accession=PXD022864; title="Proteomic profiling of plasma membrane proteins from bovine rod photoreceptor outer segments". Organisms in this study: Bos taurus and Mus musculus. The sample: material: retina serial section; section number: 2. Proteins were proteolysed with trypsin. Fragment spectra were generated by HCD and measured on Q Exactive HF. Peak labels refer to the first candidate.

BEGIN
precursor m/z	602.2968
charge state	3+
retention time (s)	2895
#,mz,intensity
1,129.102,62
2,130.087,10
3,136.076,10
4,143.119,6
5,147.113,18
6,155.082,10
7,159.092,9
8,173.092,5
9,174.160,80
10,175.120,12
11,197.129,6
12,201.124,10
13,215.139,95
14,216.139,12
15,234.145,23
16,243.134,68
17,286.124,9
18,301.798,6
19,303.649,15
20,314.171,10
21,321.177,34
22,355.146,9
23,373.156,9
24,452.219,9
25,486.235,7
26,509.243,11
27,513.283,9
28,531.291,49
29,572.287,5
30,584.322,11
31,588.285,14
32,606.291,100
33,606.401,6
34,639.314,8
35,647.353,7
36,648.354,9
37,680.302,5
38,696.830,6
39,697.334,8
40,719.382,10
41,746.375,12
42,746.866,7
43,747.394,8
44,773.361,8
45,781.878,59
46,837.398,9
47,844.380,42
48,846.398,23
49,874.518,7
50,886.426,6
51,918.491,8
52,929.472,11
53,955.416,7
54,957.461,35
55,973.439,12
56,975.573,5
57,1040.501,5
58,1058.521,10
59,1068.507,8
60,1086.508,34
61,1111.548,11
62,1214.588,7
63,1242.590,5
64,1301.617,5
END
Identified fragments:
y1-H2O	129.10
y1-NH3	130.09
y1	147.11
PG internal	155.08
a2	215.14
y2	234.15
b2	243.13
PGM internal	286.12
y6 2+	303.65
b3	314.17
y3	321.18
PGMS internal	373.16
y4	452.22
y5	509.24
y6-H2O	588.29
y6	606.29
y12 2+	639.31
y13 2+	696.83
y13 2+ iso1	697.33
y7	719.38
y15-NH3 2+	773.36
y15 2+	781.88
y16-H2O 2+	837.40
y16 2+	846.40
a9	929.47
b9	957.46
b10-H2O	1068.51
b10	1086.51
Leading candidate: LEAVDREGSELPGMSSK - secure
Mods: none
Mass error: +0.7 ppm
Intensity explained: 63%
Cleavages seen: 13 of 16
Protein: Interphotoreceptor matrix proteoglycan 1 (Impg1, Q8R1W8)
Residues: 419-435
Neutral mass: 1803.869 Da
Order not fixed by the main ion series: R6-S9